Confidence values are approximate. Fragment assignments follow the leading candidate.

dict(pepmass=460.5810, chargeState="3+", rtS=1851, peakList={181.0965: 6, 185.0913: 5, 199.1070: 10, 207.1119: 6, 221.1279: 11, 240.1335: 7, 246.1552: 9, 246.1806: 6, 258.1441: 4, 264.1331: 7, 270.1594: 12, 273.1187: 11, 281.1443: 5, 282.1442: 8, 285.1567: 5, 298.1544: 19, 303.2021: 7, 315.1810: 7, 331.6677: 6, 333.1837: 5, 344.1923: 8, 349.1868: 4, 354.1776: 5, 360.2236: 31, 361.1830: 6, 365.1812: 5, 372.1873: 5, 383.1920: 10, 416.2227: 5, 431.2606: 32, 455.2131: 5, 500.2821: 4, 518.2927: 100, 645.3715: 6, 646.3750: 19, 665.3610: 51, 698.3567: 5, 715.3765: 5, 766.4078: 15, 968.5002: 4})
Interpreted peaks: 181.0965 int. PT-H2O; 199.1070 int. PT; 246.1806 y2; 273.1187 int. SAGG; 285.1567 int. AGGV; 298.1544 b2-NH3; 303.2021 y3; 315.1810 b2; 333.1837 y7++; 349.1868 b6-H2O++; 360.2236 y4; 431.2606 y5; 500.2821 y6-H2O; 518.2927 y6; 665.3610 y7; 698.3567 b6-NH3; 715.3765 b6; 766.4078 y8; 968.5002 y10
Ranking: {"WKPTTTFSAGGVK": "99%"}
Molecular formula: C64H98N16O18
Theoretical neutral mass: 1378.7245 Da
Mass error: -2.4 ppm
Protein match: Putative transporter protein (CTHT_0019260, G0S312)
Organism: Chaetomium thermophilum
Observed mass: 1378.721 Da

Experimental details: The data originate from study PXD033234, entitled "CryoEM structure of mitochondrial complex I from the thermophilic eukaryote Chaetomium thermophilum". In terms of species, the sample is from Thermochaetoides thermophila. The sample: material: purified mitochondrial complex I. Enzyme used for proteolysis: trypsin. Mass spectrometer Orbitrap Fusion Lumos, fragmentation HCD.